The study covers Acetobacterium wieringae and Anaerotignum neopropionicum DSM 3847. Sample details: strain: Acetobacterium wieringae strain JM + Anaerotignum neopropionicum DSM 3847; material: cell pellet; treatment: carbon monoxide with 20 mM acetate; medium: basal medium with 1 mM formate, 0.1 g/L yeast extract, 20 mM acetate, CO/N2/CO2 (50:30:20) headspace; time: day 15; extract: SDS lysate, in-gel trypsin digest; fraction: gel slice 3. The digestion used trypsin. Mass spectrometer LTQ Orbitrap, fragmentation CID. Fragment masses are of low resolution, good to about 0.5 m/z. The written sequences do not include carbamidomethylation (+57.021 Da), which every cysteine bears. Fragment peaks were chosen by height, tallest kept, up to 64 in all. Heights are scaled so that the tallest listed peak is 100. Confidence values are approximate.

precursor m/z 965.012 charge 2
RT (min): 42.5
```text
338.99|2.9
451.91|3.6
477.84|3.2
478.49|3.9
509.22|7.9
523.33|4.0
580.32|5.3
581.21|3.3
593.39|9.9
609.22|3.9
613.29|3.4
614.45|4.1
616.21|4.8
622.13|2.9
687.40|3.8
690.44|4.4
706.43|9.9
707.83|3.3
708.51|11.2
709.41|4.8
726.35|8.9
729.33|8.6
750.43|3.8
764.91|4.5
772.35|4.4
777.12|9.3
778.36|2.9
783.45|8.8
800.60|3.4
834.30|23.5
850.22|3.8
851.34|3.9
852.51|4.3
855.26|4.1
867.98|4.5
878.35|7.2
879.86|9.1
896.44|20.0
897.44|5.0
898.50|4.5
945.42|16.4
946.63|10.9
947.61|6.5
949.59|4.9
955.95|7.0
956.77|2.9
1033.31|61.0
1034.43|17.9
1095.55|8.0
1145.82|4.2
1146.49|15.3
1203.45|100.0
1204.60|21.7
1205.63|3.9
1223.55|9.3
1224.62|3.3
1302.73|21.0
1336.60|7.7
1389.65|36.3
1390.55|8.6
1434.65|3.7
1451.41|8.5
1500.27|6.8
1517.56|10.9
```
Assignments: y6 at 706.43 | y7 at 777.12 | y8 at 834.30 | y10 at 1033.31 | y11 at 1146.49 | y12 at 1203.45 | y13 at 1302.73 | y14 at 1389.65 | y15 at 1517.56 | y18++ at 879.86 | b8 at 726.35 | b9 at 783.45 | b10 at 896.44 | b12 at 1095.55 | b14 at 1223.55 | b15 at 1336.60 | y9-NH3 at 945.42 | b6-NH3 at 523.33 | b7-H2O at 609.22 | b8-H2O at 708.51 | b10-H2O at 878.35 | b11-H2O at 949.59 | b16-NH3 at 1434.65 | y5 or y12-H2O++ at 593.39 | parent-H2O++ at 955.95 | b10 M+1 at 897.44 | y10 M+1 at 1034.43 | y12 M+1 at 1204.60 | b14 M+1 at 1224.62 | y14 M+1 at 1390.55
Plausible peptides: {"IGIGAQSVGIAQGAIDEAMK": 0.99}
Chemical formula: C82H141N23O28S
Protein: Acyl-CoA dehydrogenase (acdA_1, A0A136WBL6)
Position in protein: 244-263
Species: Anaerotignum neopropionicum
Measured neutral mass: 1928.009 Da
Order not fixed by the main ion series: I1-G2, I3-A5, A11-Q12, D16-K20